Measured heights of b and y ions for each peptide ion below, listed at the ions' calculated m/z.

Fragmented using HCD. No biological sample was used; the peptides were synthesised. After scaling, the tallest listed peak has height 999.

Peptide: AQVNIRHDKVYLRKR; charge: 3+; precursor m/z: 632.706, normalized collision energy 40
175.119	806	y1
200.103	999	b2
286.703	43	y4 2+
299.171	98	b3
303.214	146	y2
368.235	72	y5 2+
413.214	55	b4
417.769	105	y6 2+
459.315	45	y3
481.817	938	y7 2+
531.794	96	b9 2+
539.330	94	y8 2+
572.399	54	y4
581.328	100	b10 2+
607.859	239	y9 2+
662.860	40	b11 2+
682.399	150	b6
735.462	129	y5
799.474	172	y12 2+
834.531	97	y6
849.008	221	y13 2+
861.500	210	b14 2+
934.485	532	b8
962.626	129	y7

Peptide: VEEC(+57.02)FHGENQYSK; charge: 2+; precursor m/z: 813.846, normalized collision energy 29
147.113	233	y1
229.118	436	b2
234.145	531	y2
358.161	294	b3
397.208	288	y3
481.720	114	y8 2+
518.192	162	b4
555.254	49	y9 2+
615.746	103	b10 2+
635.269	328	y10 2+
639.310	179	y5
665.260	58	b5
697.278	38	b11 2+
699.791	827	y11 2+
764.312	394	y12 2+
768.352	163	y6
802.319	387	b6
825.374	999	y7
859.340	65	b7
962.433	898	y8
988.383	190	b8
1102.426	207	b9
1109.501	363	y9
1230.484	391	b10
1269.532	184	y10
1393.548	236	b11
1398.574	228	y11
1480.580	125	b12
1527.617	39	y12

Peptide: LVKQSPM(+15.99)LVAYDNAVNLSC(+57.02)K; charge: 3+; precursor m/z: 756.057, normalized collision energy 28
147.113	349	y1
213.160	397	b2
394.175	484	y3
400.720	567	b7 2+
457.262	503	b8 2+
506.797	227	b9 2+
507.260	201	y4
542.315	250	b10 2+
556.345	146	b5
592.274	133	y10 2+
621.302	651	y5
677.327	192	y12 2+
720.371	999	y6
733.869	173	y13 2+
738.382	162	b13 2+
791.408	338	y7
800.433	551	b7
905.451	475	y8
913.518	365	b8
1020.478	667	y9
1027.506	250	y18 2+
1083.623	243	b10
1183.541	612	y10
1254.578	964	y11

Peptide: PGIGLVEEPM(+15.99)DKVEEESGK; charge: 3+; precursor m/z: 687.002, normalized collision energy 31
147.113	355	y1
155.081	999	b2
204.134	162	y2
268.166	654	b3
291.166	377	y3
325.187	438	b4
420.209	113	y4
438.271	292	b5
453.232	52	y8 2+
510.746	45	y9 2+
537.340	125	b6
549.251	93	y5
632.790	638	y11 2+
678.294	289	y6
697.311	129	y12 2+
761.833	265	y13 2+
777.362	295	y7
795.425	211	b8
811.367	383	y14 2+
867.909	113	y15 2+
896.419	483	y16 2+
905.457	119	y8
981.472	256	y18 2+
1020.484	84	y9
1264.573	177	y11

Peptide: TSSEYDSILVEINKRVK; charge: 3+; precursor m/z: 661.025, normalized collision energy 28
147.113	32	y1
189.087	323	b2
276.119	12	b3
379.256	9	y6 2+
402.282	13	y3
405.162	25	b4
493.311	13	y8 2+
549.853	46	y9 2+
606.395	28	y10 2+
644.420	24	y5
649.911	135	y11 2+
707.425	237	y12 2+
757.504	16	y6
788.956	575	y13 2+
853.478	254	y14 2+
886.547	57	y7
896.994	999	y15 2+
940.510	204	y16 2+
985.615	47	y8
1098.699	31	y9

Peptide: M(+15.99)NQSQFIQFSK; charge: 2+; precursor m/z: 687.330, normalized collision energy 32
147.113	297	y1
234.145	756	y2
262.086	809	b2
381.213	999	y3
390.144	535	b3
449.245	7	y7 2+
477.176	127	b4
509.272	866	y4
605.235	64	b5
622.356	559	y5
769.424	617	y6
865.387	44	b7
897.483	263	y7
984.515	923	y8
993.446	27	b8
1112.573	209	y9
1226.616	89	y10

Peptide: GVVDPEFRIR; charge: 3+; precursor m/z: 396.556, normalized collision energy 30
157.097	61	b2
175.119	48	y1
222.656	1	y3 2+
288.203	10	y2
296.190	113	y4 2+
360.711	7	y5 2+
409.238	999	y6 2+
444.304	2	y3
466.751	47	y7 2+
516.285	158	y8 2+
591.373	7	y4
720.415	10	y5
744.356	2	b7
817.468	19	y6